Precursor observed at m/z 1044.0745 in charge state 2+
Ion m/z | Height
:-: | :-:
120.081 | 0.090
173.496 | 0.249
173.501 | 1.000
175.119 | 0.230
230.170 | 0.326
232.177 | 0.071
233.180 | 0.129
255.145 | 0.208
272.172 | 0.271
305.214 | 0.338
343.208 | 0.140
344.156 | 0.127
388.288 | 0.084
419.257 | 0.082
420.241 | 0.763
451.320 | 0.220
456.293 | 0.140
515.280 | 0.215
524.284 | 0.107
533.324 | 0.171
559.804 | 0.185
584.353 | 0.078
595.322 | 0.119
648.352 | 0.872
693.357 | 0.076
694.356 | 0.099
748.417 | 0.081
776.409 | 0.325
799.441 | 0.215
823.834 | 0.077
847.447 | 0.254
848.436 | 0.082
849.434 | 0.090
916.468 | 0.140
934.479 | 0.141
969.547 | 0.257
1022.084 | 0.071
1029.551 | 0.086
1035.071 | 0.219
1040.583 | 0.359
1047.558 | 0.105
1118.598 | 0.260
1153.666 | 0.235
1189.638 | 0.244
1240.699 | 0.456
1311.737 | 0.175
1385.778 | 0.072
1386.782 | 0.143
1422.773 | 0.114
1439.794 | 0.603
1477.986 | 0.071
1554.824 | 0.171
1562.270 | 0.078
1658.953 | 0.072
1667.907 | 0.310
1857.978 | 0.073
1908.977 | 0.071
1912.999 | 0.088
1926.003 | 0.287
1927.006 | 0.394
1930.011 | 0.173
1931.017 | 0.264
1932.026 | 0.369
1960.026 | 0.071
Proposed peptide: [+304.2071]-DLDQASLAAVSQQLAPR [confident, 99%]
Elemental formula: C83[13C]7H152N24[15N]2O30
Calculated monoisotopic mass: 2086.1343 Da
Precursor error: +0.1 ppm
Share of listed intensity explained: 59%
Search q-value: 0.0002
Observed mass: 2086.134 Da
Order not shown by the fragments: S11-Q12
Assigned peaks: y1+ (175.119), y2+ (272.172), y3+ (343.208), y4+ (456.293), y5+ (584.353), y7+ (799.441), y9+ (969.547), y10+ (1040.583), y11+ (1153.666), y12+ (1240.699), y13+ (1311.737), y14+ (1439.794), y15+ (1554.824), y16+ (1667.907), b1+ (420.241), b2+ (533.324), b3+ (648.352), b4+ (776.409), b5+ (847.447), b6+ (934.479), b7+ (1047.558), b8+ (1118.598), b9+ (1189.638), y2-NH3+ (255.145), y14-NH3+ (1422.773), b6-H2O+ (916.468), b7-H2O+ (1029.551), a4+ (748.417), p-H2O++ (1035.071), int. SQQ (344.156), whole tag (305.214)

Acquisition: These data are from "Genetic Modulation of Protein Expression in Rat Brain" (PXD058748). The sample derives from Rattus norvegicus. The sample: material: whole brain. Proteins were digested with trypsin. Tandem mass spectra were obtained on Orbitrap Fusion by means of HCD fragmentation.